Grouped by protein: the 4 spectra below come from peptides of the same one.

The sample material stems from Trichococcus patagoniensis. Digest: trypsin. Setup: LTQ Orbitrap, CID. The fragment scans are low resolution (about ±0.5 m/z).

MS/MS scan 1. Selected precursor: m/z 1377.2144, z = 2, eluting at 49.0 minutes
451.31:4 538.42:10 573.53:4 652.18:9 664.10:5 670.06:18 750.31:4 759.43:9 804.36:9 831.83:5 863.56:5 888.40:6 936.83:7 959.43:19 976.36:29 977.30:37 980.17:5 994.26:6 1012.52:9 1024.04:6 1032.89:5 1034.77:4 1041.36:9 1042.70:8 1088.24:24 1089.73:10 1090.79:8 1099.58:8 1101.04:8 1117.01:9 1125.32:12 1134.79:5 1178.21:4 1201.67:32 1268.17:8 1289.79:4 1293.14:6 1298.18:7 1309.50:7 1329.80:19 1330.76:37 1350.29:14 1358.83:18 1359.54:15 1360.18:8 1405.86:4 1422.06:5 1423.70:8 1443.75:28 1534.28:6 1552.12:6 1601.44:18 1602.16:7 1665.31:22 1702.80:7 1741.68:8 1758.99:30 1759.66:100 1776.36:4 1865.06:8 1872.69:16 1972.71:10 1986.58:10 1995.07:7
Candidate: EANQINPNIGTGTIEIEAESVEILAK
Reliability: 0.99
Annotation: b6-H2O at 652.18; b6 at 670.06; b7-NH3 at 750.31; y7 at 759.43; y8 at 888.40; y18^2 at 936.83; y9 at 959.43; b9-H2O at 976.36; b9-NH3 at 977.30; b9 at 994.26; y20^2 at 1042.70; y10 at 1088.24; y21^2 at 1099.58; y11 at 1201.67; y24-H2O^2 at 1268.17; y12 at 1330.76; b14 at 1423.70; y13 at 1443.75; y15 at 1601.44; y16 at 1702.80; y17-H2O at 1741.68; y17 at 1759.66; y18 at 1872.69; y19 at 1986.58

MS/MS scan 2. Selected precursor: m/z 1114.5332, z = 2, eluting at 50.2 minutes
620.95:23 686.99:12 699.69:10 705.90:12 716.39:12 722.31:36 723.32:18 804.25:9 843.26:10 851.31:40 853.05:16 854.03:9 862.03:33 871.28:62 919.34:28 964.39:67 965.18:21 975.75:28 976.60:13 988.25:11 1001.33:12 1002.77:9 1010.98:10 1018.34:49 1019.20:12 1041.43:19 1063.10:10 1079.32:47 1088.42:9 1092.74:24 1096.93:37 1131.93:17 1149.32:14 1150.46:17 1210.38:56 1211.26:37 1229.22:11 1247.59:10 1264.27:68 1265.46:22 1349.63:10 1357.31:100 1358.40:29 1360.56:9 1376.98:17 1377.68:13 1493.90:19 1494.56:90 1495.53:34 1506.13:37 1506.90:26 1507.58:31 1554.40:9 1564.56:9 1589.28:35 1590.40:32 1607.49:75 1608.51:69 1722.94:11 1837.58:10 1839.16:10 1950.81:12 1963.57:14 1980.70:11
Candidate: NYLDDLHFMDIETPYLTK
Reliability: 0.99
Annotation: b5 or y5 at 620.95; y6 at 722.31; y6+i at 723.32; y13^2 or b13^2 at 804.25; a7 at 843.26; y7 at 851.31; y14^2 at 862.03; b7 at 871.28; y15^2 at 919.34; y8 at 964.39; y16^2 at 975.75; b8-NH3 at 1001.33; b8 at 1018.34; b8+i at 1019.20; b17^2 at 1041.43; y9 at 1079.32; b9 at 1149.32; y10 at 1210.38; y10+i at 1211.26; b10 at 1264.27; b10+i at 1265.46; y11 at 1357.31; y11+i at 1358.40; b11-NH3 at 1360.56; b11 at 1377.68; y12 at 1494.56; y12+i at 1495.53; b13 or y13 at 1607.49; y15 at 1837.58; y16 at 1950.81; b16-NH3 at 1963.57; b16 at 1980.70

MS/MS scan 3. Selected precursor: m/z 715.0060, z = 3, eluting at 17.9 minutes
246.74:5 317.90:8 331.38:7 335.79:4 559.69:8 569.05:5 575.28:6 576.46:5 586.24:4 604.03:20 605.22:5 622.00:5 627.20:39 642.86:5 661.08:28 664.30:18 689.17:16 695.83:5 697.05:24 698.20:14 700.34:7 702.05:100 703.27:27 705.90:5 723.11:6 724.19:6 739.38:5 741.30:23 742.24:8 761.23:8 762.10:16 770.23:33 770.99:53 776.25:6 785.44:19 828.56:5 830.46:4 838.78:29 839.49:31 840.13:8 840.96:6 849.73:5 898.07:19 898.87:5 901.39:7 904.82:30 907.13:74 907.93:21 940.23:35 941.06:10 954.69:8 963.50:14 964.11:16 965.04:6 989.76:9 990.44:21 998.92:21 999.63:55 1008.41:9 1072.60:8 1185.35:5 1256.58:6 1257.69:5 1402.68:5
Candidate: YTAMHHPFTRPNDEDLAK
Reliability: 0.99
Annotation: y3 at 331.38; y5 at 575.28; b5-H2O at 586.24; b10^2 at 622.00; y16^3 at 627.20; y12^2 at 702.05; b6 at 741.30; b6+i at 742.24; y13^2 at 770.23; y14^2 at 838.78; b15-H2O^2 at 898.07; y8 at 901.39; y15^2 at 904.82; b15^2 at 907.13; y16^2 at 940.23; b16-H2O^2 at 954.69; b16^2 at 963.50; b17^2 at 998.92; y12 at 1402.68

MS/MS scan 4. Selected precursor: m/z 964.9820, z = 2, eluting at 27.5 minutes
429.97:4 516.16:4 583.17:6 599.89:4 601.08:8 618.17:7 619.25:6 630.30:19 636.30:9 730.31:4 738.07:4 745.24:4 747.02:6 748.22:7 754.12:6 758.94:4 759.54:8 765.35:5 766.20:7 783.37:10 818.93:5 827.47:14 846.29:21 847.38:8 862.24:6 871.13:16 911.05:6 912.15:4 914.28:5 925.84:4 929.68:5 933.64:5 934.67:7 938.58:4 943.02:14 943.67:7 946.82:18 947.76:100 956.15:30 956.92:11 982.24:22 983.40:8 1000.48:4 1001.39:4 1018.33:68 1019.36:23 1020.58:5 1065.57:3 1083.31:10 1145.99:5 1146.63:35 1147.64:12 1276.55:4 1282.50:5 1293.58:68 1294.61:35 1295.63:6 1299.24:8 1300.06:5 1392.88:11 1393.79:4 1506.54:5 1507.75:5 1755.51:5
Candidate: TSSFNVFKATSENGGQVR
Reliability: 0.99
Annotation: y5 at 516.16; b6-H2O at 618.17; y6 at 630.30; b6 at 636.30; y14^2 at 754.12; y7 at 759.54; b7-H2O at 765.35; b7-NH3 at 766.20; b7 at 783.37; y15^2 at 827.47; y8 at 846.29; y8+i at 847.38; y16^2 at 871.13; y9 at 947.76; prec-H2O^2 at 956.15; b9 at 982.24; b9+i at 983.40; y10-H2O at 1000.48; y10 at 1018.33; y10+i at 1019.36; b10-H2O at 1065.57; b10 at 1083.31; y11 at 1146.63; y11+i at 1147.64; y12-NH3 at 1276.55; b12-NH3 at 1282.50; y12 at 1293.58; y12+i at 1294.61; y13 at 1392.88; y13+i at 1393.79

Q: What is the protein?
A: Aspartate--tRNA ligase (aspS, A0A2T5IKC0).

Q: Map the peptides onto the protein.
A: EANQINPNIGTGTIEIEAESVEILAK (82-107), NYLDDLHFMDIETPYLTK (155-172), TSSFNVFKATSENGGQVR (307-324), YTAMHHPFTRPNDEDLAK (445-462).

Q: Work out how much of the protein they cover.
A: The peptides include 80 of the 588 residues of the protein (14%).